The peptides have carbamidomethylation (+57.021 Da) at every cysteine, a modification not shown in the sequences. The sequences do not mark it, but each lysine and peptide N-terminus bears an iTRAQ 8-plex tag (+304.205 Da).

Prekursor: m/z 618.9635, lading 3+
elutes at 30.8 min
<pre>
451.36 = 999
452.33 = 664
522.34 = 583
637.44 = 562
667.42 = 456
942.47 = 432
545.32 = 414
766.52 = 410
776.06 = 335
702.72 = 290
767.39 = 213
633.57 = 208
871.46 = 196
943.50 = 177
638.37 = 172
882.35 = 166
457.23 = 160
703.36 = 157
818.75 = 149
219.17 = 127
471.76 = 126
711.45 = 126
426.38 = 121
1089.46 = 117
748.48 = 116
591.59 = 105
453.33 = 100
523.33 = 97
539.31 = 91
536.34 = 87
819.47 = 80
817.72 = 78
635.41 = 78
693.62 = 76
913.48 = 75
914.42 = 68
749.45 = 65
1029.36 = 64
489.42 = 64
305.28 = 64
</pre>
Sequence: FSGDCAM[Oxidation]EDAK
Certainty: 0.99
Modifications: oxidation on M7 | Monoisotopic mass: 1853.8749 Da | Precursor error: -3.4 ppm | Explained intensity: 68% | Backbone bonds with an ion: 8 of 10 | Neutral mass: 1853.869 Da | Cleavage: one end was not made by the enzyme | Order taken from the database: F1-S2, G3-D4
Identified fragments: {"451.36": "y1", "457.23": "y5(2+)", "471.76": "b6(2+)", "522.34": "y2", "523.33": "y2 isotope", "536.34": "b7-H2O(2+)", "539.31": "b2", "545.32": "b7(2+)", "637.44": "y3", "638.37": "y3 isotope", "667.42": "b9(2+)", "702.72": "b10(2+) or y10(2+)", "711.45": "b4", "748.48": "y4-H2O", "766.52": "y4", "767.39": "y4 isotope", "871.46": "b5", "913.48": "y5", "942.47": "b6", "943.50": "b6 isotope", "1089.46": "b7"}

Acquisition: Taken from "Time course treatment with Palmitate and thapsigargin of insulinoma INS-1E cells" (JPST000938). The origin of the sample is Rattus rattus. Sample conditions: material: INS-1E insulinoma cells; strain: INS-1E. Proteins were subjected to digestion with trypsin. Recorded with CID fragmentation (instrument: LTQ Orbitrap Velos). Low-resolution MS/MS; allow 0.5 m/z on fragment masses.